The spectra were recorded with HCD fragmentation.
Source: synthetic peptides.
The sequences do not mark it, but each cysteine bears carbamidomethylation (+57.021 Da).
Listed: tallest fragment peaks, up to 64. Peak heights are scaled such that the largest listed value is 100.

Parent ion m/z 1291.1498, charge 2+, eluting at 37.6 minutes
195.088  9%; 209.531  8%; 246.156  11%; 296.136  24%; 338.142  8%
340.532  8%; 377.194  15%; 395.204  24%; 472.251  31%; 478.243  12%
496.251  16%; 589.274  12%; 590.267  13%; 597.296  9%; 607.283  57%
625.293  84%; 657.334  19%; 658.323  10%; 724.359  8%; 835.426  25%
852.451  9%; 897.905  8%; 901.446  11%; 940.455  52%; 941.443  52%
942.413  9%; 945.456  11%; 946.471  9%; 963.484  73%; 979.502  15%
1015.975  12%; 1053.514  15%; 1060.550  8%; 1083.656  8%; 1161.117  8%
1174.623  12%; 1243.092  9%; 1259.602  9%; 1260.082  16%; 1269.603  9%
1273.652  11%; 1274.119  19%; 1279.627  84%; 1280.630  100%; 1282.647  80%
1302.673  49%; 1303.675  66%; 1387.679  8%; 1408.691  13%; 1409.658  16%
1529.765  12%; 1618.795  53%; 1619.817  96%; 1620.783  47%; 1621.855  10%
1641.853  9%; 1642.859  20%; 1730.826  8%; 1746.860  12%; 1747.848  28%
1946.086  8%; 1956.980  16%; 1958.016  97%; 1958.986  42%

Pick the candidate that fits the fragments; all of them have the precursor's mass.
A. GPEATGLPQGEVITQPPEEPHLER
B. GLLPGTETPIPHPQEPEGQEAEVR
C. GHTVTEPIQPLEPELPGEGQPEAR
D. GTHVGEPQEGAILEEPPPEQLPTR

C fits best. Ion types: b and y; matched: 0 for A, 0 for B, 20 for C and 2 for D.

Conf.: secure
Ions assigned:
195.088  b(2)
246.156  y(2)
296.136  b(3)
377.194  b(4)-H2O
395.204  b(4)
472.251  y(4)
478.243  b(5)-H2O
496.251  b(5)
597.296  a(6)
607.283  b(6)-H2O
625.293  b(6)
657.334  y(6)
835.426  b(8)
940.455  y(9)
946.471  b(9)-NH3
963.484  b(9)
1053.514  y(10)
1060.550  b(10)
1279.627  y(12)
1280.630  y(12) 13C
1282.647  p-NH3++
1302.673  b(12)
1303.675  b(12) 13C
1408.691  y(13)
1618.795  y(15)
1641.853  b(15)
1746.860  y(16)
1956.980  y(18)